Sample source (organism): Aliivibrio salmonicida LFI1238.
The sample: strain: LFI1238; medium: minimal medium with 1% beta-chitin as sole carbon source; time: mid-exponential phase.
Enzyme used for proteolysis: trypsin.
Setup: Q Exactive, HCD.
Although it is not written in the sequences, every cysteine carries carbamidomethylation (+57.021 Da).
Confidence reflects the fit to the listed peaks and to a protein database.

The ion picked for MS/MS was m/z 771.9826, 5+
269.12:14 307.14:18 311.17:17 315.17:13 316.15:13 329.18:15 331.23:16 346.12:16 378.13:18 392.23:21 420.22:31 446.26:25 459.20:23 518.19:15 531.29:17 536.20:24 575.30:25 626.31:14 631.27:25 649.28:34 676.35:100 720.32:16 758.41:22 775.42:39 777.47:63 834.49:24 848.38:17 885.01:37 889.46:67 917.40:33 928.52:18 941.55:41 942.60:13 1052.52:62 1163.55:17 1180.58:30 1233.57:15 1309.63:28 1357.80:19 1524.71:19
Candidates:
  ASFDDIAQSVQAISDINTLVATASQEQYNVTEDIAK (confidence 90%)
Mods: none
Elemental formula: C165H263N43O63
Precursor mass error: +1.8 ppm
Intensity explained: 65%
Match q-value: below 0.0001
Protein: Methyl-accepting chemotaxis protein (VSAL_II0170, B6EQF2)
Residues: 465-500
Residues whose order the peaks leave open: A1-D5, S9-A12, I13-A23, S24-Q25, I34-K36
Peak identities: 311.17 (internal INT-H2O), 315.17 (internal QSV), 316.15 (internal ISD), 329.18 (internal INT), 331.23 (y3), 346.12 (internal TED), 378.13 (internal FDD), 446.26 (y4), 518.19 (b5-H2O), 536.20 (b5), 575.30 (y5), 631.27 (b6-H2O), 649.28 (b6), 676.35 (y6), 720.32 (b7), 775.42 (y7), 848.38 (b8), 889.46 (y8), 917.40 (b9-H2O), 1052.52 (y9), 1163.55 (y10-NH3), 1180.58 (y10), 1233.57 (b12), 1309.63 (y11), 1524.71 (y13)